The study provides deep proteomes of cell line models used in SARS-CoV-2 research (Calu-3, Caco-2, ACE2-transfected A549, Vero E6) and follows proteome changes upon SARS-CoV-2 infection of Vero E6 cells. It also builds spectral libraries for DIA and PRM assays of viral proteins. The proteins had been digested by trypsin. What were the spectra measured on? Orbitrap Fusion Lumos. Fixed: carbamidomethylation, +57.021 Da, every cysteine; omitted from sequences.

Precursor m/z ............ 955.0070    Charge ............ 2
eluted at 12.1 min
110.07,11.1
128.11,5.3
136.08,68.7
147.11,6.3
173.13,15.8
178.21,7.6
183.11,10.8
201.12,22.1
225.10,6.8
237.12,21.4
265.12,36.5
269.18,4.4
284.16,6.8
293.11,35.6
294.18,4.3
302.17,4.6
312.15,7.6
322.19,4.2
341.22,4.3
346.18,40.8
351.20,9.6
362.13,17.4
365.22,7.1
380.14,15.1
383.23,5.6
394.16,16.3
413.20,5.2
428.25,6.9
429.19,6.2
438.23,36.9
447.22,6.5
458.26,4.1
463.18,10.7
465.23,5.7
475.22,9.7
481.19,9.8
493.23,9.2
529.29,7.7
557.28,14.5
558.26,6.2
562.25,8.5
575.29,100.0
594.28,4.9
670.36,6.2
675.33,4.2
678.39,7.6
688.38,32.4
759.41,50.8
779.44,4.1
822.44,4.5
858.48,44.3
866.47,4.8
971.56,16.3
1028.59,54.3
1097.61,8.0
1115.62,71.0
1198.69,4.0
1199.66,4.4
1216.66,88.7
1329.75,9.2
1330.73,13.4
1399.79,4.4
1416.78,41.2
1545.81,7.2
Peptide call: VTYESLTSGIVAIHSGFK
Confidence in the match: 99%
Elemental formula: C87H137N21O27; Error: +0.1 ppm; Intensity explained: 88%; Bonds covered: 16 of 17; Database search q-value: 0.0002; Measured neutral mass: 1907.999 Da; Stretches of unproven order: V1-T2
Identified fragments: 147.11 [y1]; 294.18 [y2]; 351.20 [y3]; 438.23 [y4]; 575.29 [y5]; 688.38 [y6]; 759.41 [y7]; 858.48 [y8]; 971.56 [y9]; 1028.59 [y10]; 1115.62 [y11]; 1216.66 [y12]; 1329.75 [y13]; 1416.78 [y14]; 1545.81 [y15]; 201.12 [b2]; 493.23 [b4]; 557.28 [y5-H2O]; 558.26 [y5-NH3]; 670.36 [y6-H2O]; 1097.61 [y11-H2O]; 183.11 [b2-H2O]; 346.18 [b3-H2O]; 475.22 [b4-H2O]; 562.25 [b5-H2O]; 675.33 [b6-H2O]; 173.13 [a2]; 465.23 [a4]; 225.10 [int. HS]; 237.12 [int. TY-CO]; 265.12 [int. TY]; 284.16 [int. SLT-H2O]; 293.11 [int. YE]; 302.17 [int. SLT]; 322.19 [int. AIH]; 341.22 [int. GIVA]; 362.13 [int. YES-H2O]; 380.14 [int. YES]; 394.16 [int. TYE]; 481.19 [int. TYES]; 110.07 [imm(H)]; 136.08 [imm(Y)]